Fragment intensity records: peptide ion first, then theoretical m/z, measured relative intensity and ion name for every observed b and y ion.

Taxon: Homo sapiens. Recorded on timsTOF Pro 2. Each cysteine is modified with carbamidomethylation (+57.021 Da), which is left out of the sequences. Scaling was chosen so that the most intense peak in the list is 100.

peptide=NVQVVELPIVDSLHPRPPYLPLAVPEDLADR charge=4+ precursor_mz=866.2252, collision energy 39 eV
457.733 100 y8^2
598.320 99 y11^2
669.357 50 b6
782.441 36 b7
815.389 41 y7
1239.199 66 b22^2
1340.726 50 y24^2

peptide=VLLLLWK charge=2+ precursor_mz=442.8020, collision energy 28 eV
326.244 100 b3
333.192 66 y2
446.276 58 y3
559.360 62 y4
672.444 59 y5
785.528 43 y6

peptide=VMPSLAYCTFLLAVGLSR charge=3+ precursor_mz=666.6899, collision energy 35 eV
375.235 81 y3
415.201 80 b4
432.257 83 y4
531.325 67 y5
599.322 36 b6
602.362 100 y6
715.446 68 y7
828.530 51 y8
884.477 35 y16^2
922.416 46 b8
975.599 52 y9
1023.464 26 b9
1076.646 31 y10
1170.532 34 b10
1236.677 16 y11
1399.740 55 y12

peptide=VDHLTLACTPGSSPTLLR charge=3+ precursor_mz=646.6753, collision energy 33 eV
300.197 29 y5^2
340.192 34 b6^2
343.713 27 y6^2
352.162 40 b3
375.711 51 b7^2
455.726 35 b8^2
464.267 45 y9^2
465.246 57 b4
502.335 25 y4
506.250 34 b9^2
514.790 41 y10^2
566.293 27 b5
599.388 48 y5
626.803 33 b12^2
670.319 22 b13^2
679.377 20 b6
686.420 45 y6
686.866 3 y13^2
750.414 41 b7
769.369 23 b15^2
773.452 35 y7
830.473 71 y8
882.453 27 b17^2
910.445 34 b8
927.526 100 y9
1011.493 31 b9
1028.573 24 y10
1188.604 3 y11

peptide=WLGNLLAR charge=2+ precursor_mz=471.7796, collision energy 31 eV
357.192 19 b3
359.240 25 y3
471.235 31 b4
472.324 15 y4
586.367 20 y5
643.389 85 y6
756.473 100 y7

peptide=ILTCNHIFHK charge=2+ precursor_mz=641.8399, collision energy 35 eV
227.175 42 b2
284.172 46 y2
431.240 100 y3
544.324 43 y4
602.297 27 b5
739.356 30 b6
795.426 22 y6
852.440 41 b7
955.457 24 y7
999.508 40 b8
1056.504 32 y8
1136.567 44 b9

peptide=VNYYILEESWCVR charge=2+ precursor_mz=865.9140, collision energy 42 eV
377.182 27 b3
434.218 24 y3
540.245 24 b4
620.297 49 y4
653.329 16 b5
707.329 28 y5
766.413 29 b6
836.372 28 y6
895.456 17 b7
965.415 100 y7
1024.499 11 b8
1078.499 70 y8
1111.531 14 b9
1191.583 19 y9
1354.646 14 y10
1517.709 14 y11

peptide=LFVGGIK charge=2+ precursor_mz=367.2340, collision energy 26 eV
260.197 15 y2
261.160 14 b2
317.218 6 y3
360.228 7 b3
374.240 2 y4
473.308 100 y5
474.271 7 b5
587.355 3 b6
620.377 11 y6

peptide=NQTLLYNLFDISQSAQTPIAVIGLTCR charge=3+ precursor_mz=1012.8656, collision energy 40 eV
436.197 100 y3
457.241 20 b4
549.281 53 y4
550.318 48 y10^2
570.325 51 b5
600.842 51 y11^2
606.303 28 y5
700.390 46 y13^2
719.387 82 y6
733.388 32 b6
743.906 45 y14^2
807.935 38 y15^2
818.455 55 y7
851.451 47 y16^2
889.492 40 y8
907.993 97 y17^2
960.515 24 b8
1039.041 58 y19^2
1095.583 41 y20^2
1099.629 13 y10
1107.583 36 b9
1152.604 36 y21^2
1200.677 22 y11
1222.610 46 b10
1328.735 20 y12
1335.694 27 b11
1550.785 29 b13

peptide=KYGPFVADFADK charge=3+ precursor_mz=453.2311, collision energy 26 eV
175.097 10 b3^2
262.140 100 y2
333.177 10 y3
333.658 10 y6^2
666.309 78 y6
878.441 76 b8